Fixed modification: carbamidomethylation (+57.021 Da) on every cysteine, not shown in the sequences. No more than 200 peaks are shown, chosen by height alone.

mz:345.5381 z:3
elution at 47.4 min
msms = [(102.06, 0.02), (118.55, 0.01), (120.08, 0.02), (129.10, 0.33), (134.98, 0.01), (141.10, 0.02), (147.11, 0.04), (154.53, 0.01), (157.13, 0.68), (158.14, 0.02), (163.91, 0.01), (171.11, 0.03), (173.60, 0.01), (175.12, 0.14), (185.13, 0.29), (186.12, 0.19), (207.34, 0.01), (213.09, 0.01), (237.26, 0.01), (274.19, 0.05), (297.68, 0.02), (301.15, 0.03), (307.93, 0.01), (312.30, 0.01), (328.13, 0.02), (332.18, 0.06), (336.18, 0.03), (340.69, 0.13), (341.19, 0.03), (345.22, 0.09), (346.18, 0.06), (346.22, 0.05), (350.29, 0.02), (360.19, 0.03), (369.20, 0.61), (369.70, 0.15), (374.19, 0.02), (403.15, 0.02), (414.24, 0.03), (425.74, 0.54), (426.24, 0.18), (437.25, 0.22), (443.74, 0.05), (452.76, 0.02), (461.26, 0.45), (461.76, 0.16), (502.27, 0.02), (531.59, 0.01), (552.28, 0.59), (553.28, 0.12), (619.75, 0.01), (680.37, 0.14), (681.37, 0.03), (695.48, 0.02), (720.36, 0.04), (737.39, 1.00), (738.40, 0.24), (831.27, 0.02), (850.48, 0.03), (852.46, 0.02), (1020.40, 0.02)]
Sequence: LALGKDYVR [99%]
Calculated mass: 1033.5920 Da; Error: +0.4 ppm; Measured neutral mass: 1033.592 Da; Residues whose order the peaks leave open: none
Explained peaks:
a(2): 157.13
a(2) iso1: 158.14
LG internal: 171.11
y(1): 175.12
b(2): 185.13
GK internal: 186.12
y(2): 274.19
GKD internal: 301.15
y(5)-17^2: 332.18
y(5)^2: 340.69
y(5)^2 iso1: 341.19
y(6)-18^2: 360.19
y(6)^2: 369.20
y(6)^2 iso1: 369.70
y(7)^2: 425.74
y(7)^2 iso1: 426.24
y(3): 437.25
y(8)^2: 461.26
y(8)^2 iso1: 461.76
y(4): 552.28
y(4) iso1: 553.28
y(5): 680.37
y(6)-17: 720.36
y(6): 737.39
y(6) iso1: 738.40
y(7): 850.48

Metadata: Species of origin: Homo sapiens. Fragmented using HCD.